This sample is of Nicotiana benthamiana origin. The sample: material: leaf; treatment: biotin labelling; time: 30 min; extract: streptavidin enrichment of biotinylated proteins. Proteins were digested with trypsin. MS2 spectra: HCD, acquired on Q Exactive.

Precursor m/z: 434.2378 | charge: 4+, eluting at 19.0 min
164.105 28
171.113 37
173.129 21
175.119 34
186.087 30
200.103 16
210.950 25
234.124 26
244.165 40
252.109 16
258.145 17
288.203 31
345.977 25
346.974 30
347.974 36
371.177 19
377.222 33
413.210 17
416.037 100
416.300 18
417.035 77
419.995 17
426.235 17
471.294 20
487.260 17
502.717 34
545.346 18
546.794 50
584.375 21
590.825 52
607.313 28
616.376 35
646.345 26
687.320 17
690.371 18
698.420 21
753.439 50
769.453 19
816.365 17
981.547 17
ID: VASPAQAQEVHAELRK, very strong
Modified residues: none | Formula: C74H124N24O24 | Calculated monoisotopic mass: 1732.9220 Da | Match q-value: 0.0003
Peak annotations:
171.11 → b2
258.15 → b3
377.22 → y6++
416.30 → y3
426.24 → b5
545.35 → y4
546.79 → y9-NH3++
590.83 → y10++
607.31 → b7-H2O
616.38 → y5
646.35 → y11-NH3++
690.37 → y12++
753.44 → y6
981.55 → y8